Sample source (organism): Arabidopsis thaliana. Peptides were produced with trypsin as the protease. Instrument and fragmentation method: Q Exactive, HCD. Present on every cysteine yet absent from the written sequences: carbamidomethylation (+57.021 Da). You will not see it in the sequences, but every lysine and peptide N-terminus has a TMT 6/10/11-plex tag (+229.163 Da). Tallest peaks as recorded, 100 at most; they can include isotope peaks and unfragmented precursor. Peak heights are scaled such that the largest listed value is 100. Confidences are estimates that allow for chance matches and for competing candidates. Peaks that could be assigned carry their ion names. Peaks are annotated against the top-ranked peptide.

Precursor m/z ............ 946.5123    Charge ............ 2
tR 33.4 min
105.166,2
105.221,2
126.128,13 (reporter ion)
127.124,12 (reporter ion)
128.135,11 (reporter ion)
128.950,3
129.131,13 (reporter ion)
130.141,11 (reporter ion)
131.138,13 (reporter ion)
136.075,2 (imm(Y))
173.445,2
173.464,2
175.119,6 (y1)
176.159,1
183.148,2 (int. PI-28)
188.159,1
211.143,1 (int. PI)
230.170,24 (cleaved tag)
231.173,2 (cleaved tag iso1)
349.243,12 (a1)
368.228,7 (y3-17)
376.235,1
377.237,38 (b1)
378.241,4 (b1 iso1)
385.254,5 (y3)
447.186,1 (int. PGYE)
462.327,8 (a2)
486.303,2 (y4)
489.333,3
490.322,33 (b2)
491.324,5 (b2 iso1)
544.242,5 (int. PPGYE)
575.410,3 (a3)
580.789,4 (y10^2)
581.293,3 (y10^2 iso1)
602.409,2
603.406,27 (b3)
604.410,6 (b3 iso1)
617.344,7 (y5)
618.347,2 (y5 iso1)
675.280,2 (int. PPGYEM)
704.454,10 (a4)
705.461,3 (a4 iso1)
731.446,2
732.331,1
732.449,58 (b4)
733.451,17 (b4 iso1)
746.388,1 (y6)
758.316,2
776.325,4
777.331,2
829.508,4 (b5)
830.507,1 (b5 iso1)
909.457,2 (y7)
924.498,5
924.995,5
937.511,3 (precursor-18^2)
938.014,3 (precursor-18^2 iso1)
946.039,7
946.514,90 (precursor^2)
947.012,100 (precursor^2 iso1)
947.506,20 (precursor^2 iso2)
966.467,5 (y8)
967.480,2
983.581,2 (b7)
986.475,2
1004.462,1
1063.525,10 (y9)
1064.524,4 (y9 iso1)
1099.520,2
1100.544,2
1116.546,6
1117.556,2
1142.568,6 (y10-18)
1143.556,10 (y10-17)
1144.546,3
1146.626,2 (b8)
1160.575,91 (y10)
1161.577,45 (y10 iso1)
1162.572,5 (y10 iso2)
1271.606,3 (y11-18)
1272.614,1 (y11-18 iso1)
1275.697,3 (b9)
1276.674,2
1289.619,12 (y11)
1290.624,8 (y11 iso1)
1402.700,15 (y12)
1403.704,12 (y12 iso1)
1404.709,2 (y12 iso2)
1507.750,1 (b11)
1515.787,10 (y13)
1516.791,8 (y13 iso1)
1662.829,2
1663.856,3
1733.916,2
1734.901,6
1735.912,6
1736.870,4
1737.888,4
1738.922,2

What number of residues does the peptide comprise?
It has 14 residues.

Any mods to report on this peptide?
None.

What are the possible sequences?
FILEPPGYEMTPIR (firm, 99%)